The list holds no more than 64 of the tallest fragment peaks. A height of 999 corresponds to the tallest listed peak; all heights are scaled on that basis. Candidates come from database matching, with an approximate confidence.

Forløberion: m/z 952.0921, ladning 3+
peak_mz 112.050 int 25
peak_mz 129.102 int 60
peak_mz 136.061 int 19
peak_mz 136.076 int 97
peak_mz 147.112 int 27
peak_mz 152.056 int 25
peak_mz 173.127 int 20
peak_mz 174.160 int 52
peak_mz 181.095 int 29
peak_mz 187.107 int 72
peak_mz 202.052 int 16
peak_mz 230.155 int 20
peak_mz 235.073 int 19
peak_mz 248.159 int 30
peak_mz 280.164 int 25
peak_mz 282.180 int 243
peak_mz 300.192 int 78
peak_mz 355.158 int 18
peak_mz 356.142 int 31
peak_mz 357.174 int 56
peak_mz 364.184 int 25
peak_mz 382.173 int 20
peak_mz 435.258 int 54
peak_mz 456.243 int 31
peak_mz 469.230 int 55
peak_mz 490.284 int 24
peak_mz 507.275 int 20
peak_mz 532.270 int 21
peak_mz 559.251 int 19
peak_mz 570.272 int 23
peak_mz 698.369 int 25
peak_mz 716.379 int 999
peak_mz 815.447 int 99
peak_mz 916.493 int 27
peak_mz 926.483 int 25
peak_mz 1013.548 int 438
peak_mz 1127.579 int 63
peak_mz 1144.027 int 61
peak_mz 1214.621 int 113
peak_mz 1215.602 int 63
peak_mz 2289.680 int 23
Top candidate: VSIYSSSDDYTGM[Oxidation]AM[Oxidation]SNPTVPEELTK
ID confidence: fairly confident
Molecular formula: C120H188N28O48S2 | Monoisotopic mass: 2853.2572 Da | Share of listed intensity explained: 81% | Cleavages seen: 11 of 25 | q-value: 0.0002 | Protein: Acetyltransferase RfbO, CysE/LacA/LpxA/NodL family (VC_0252, H9L4Q4) | Organism: Vibrio cholerae | Precursor neutral mass: 2853.254 Da | Stretches of unproven order: V1-S2, Y4-M15, P21-E22, E23-L24
Assigned peaks:
ion	m/z
y1	147.112
y2	248.159
y4	490.284
y6	716.379
y7	815.447
y8	916.493
y9	1013.548
y9^2+	507.275
y10	1127.579
y11	1214.621
b2	187.107
b3	300.192
y1-H2O	129.102
y6-H2O	698.369
b3-H2O	282.180
b5-H2O	532.270
internal M[Oxidation]S	235.073
internal PEE	356.142
internal SIY	364.184
internal PEEL	469.230
internal PEELT	570.272
immonium Y	136.076

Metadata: The analysed material came from Vibrio cholerae O1 biovar El Tor str. N16961. Sample details: material: cell lysate immunoprecipitate; genotype: wild type with SPA-tagged vcdP over-expression plasmid; treatment: anti-FLAG pull-down; medium: LB; time: mid-log phase. Protease used: trypsin. Recorded with HCD fragmentation (instrument: Q Exactive Plus).